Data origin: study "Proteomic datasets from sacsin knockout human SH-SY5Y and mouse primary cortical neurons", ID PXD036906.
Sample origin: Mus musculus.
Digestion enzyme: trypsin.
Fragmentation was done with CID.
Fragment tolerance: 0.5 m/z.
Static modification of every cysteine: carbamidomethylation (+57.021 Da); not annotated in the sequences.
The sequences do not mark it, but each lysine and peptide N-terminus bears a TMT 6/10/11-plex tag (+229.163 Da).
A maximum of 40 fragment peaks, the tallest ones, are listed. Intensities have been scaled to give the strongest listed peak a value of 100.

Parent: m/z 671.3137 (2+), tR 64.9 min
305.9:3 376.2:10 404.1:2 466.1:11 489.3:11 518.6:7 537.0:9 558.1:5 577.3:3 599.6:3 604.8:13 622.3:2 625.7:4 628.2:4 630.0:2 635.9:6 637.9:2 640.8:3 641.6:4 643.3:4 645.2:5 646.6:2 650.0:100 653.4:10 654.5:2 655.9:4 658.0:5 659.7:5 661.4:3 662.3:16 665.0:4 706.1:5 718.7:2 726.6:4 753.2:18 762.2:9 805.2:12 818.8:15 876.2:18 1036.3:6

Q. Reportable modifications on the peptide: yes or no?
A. No modifications to list.

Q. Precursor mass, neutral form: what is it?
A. 1340.613 Da [(m/z − 1.00728) × 2].

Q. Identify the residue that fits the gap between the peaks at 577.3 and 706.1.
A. The residue mass of glutamate (E) is 129.0, which matches the gap of 128.8.

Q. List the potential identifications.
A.
  YLAEVACGDD (prob. 99%)

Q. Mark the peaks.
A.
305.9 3 y3+
376.2 10 n/a
404.1 2 n/a
466.1 11 y4+
489.3 11 n/a
518.6 7 n/a
537.0 9 y5+
558.1 5 n/a
577.3 3 b3+
599.6 3 n/a
604.8 13 n/a
622.3 2 n/a
625.7 4 n/a
628.2 4 n/a
630.0 2 n/a
635.9 6 y6+
637.9 2 n/a
640.8 3 n/a
641.6 4 n/a
643.3 4 n/a
645.2 5 n/a
646.6 2 n/a
650.0 100 n/a
653.4 10 n/a
654.5 2 n/a
655.9 4 n/a
658.0 5 n/a
659.7 5 n/a
661.4 3 n/a
662.3 16 precursor-H2O++
665.0 4 n/a
706.1 5 b4+
718.7 2 n/a
726.6 4 n/a
753.2 18 n/a
762.2 9 n/a
805.2 12 b5+
818.8 15 n/a
876.2 18 b6+
1036.3 6 b7+